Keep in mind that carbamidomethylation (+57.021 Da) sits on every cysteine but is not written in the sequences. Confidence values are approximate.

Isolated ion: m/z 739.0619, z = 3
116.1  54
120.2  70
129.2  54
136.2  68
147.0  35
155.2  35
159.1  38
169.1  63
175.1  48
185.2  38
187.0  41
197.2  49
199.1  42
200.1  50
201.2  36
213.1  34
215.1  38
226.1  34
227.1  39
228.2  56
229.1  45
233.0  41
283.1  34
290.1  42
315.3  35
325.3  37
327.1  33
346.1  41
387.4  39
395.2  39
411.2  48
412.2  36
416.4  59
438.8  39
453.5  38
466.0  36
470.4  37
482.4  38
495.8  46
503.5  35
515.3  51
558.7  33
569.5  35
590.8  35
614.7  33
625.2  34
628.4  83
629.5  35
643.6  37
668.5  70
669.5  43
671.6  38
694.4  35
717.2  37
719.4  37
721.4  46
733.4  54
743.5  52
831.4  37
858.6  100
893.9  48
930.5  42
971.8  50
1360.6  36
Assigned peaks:
175.1,y1+
416.4,y3+
515.3,y4+
628.4,y5+
743.5,y6+
858.6,y7+
971.8,y8+
643.6,y11++
569.5,b5+
668.5,b6+
930.5,b8+
466.0,b8++
558.7,b10++
733.4,parent-H2O+++
120.2,immonium F
629.5,y5+ iso1
Top candidate: IRGEIVFDNAELDDLVIQR
Conf.: secure, 99%
Alternatives: n/a
Mods: none
Elemental formula: C97H159N27O32
Monoisotopic mass: 2214.1644 Da
Precursor error: -0.3 ppm
Share of listed intensity explained: 30%
Bond coverage: 11 of 18
Source protein: Glutamate--tRNA ligase (gltX, P57173)
Measured neutral mass: 2214.164 Da
Order taken from the database: I1-I5, F7-D8, N9-A10, I17-Q18

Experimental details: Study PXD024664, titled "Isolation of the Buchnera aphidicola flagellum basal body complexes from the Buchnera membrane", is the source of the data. Organism of origin: Buchnera aphidicola str. APS (Acyrthosiphon pisum). The sample: strain: APS (symbiont of Acyrthosiphon pisum); material: Buchnera cells isolated from pea aphids; host: Acyrthosiphon pisum line LSR1, 4th instar. Proteins were subjected to digestion with trypsin. Run on Orbitrap Fusion. Fragment m/z values are accurate only to about 0.5.